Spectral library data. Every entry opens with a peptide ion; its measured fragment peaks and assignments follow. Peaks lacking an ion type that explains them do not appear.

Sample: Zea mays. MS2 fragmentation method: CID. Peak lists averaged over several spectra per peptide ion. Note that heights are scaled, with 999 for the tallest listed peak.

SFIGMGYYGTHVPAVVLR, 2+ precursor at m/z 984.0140
- 387.26[101] y3
- 405.21[138] b4
- 536.25[64] b5
- 593.26[67] b6
- 654.42[999] y6
- 687.87[76] y12^2+
- 716.38[138] y13^2+
- 728.33[103] a7
- 738.31[70] b7-H2O
- 753.49[224] y7
- 756.33[119] b7
- 781.90[100] y14^2+
- 810.41[189] y15^2+
- 810.91[261] y15^2+ isotope
- 866.95[182] y16^2+
- 890.54[256] y8
- 919.39[51] b8
- 974.99[100] precursor-H2O^2+
- 975.50[130] precursor-NH3^2+
- 991.59[96] y9
- 1048.61[266] y10
- 1211.68[159] y11
- 1214.52[68] b11
- 1313.59[121] b12
- 1431.76[44] y13
ID confidence: firm, 99%

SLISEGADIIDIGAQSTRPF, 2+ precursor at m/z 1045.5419
- 263.13[114] y2
- 314.20[123] b3
- 383.22[94] b4-H2O
- 419.24[149] y3
- 512.27[182] b5-H2O
- 520.28[175] y4
- 530.27[199] b5
- 587.30[75] b6
- 607.31[355] y5
- 608.31[101] y5 isotope
- 640.32[181] b7-H2O
- 658.33[259] b7
- 735.37[171] y6
- 773.36[542] b8
- 806.41[142] y7
- 863.43[999] y8
- 868.43[126] b9-H2O
- 886.44[441] b9
- 888.93[222] y17^2+
- 945.47[117] y18^2+
- 976.51[229] y9
- 981.51[56] b10-H2O
- 999.52[240] b10
- 1091.54[432] y10
- 1114.55[187] b11
- 1204.61[290] y11
- 1227.64[143] b12
- 1317.70[95] y12
ID confidence: firm, 99%